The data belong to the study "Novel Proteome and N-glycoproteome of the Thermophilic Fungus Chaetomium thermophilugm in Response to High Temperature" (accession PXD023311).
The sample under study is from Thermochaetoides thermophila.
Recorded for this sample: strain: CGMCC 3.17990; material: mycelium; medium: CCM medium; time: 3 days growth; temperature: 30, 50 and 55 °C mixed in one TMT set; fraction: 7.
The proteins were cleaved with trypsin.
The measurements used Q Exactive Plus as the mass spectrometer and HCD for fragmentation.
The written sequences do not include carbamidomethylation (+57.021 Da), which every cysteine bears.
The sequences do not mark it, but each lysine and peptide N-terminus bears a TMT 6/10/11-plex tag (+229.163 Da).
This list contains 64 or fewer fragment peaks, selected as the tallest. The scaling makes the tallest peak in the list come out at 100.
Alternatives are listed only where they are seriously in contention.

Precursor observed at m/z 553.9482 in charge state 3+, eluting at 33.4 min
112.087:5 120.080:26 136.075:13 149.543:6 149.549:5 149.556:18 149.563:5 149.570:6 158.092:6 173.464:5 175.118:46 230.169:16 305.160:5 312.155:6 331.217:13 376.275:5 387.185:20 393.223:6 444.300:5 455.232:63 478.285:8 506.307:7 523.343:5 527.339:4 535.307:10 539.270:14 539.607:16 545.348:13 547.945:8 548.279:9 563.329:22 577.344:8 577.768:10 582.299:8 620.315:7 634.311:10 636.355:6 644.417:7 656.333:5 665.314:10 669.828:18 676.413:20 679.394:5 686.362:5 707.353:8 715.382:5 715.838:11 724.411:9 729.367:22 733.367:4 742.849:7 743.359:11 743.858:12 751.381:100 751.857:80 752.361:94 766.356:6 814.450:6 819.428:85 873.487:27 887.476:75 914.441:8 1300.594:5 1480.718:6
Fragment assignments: 887.476 = y7+; 175.118 = y1+; 120.080 = imm. F; 230.169 = cleaved tag; 136.075 = imm. Y; 331.217 = b1+; 535.307 = b3+; 665.314 = y11++; 548.279 = precursor-H2O+++ isotope; 724.411 = y6+; 478.285 = b2+; 577.344 = y5+; 547.945 = precursor-H2O+++; 506.307 = y4+; 158.092 = y1-NH3+; 393.223 = y3+; 636.355 = b4+; 305.160 = y2-NH3+; 112.087 = imm. R-NH3
Sequence: TFGTDYFAIAFR plus a sodium ion in place of a proton (+21.982 Da), site not determined, 90%
Source protein: Beta-xylanase (CTHT_0050050, G0SBF1) | Precursor neutral mass: 1658.823 Da